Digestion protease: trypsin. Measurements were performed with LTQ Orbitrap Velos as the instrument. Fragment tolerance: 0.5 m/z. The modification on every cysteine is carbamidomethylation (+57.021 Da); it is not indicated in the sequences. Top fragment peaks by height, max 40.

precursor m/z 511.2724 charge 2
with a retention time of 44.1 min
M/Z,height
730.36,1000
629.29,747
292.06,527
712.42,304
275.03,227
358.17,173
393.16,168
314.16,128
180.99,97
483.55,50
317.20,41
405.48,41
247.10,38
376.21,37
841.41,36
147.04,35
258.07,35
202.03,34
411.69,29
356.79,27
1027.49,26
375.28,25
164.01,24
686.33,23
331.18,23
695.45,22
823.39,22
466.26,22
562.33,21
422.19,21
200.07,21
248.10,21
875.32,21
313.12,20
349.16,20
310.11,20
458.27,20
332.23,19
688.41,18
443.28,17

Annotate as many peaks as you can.
m/z 730.36: y7
m/z 629.29: y6
m/z 292.06: b2
m/z 275.03: b2-NH3
m/z 393.16: b3
m/z 317.20: y3
m/z 376.21: b3-NH3
m/z 841.41: y8-NH3
m/z 147.04: y1
m/z 875.32: b8

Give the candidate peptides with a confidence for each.
YQTPTNGIK, 0.99

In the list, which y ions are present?
y1, y3, y6 and y7.

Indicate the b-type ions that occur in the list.
b2, b3 and b8.

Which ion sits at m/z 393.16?
m/z 393.16 is identified as b3, representing the first 3 residues (YQT), charge 1+.

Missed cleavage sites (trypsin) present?
Missed sites: 0.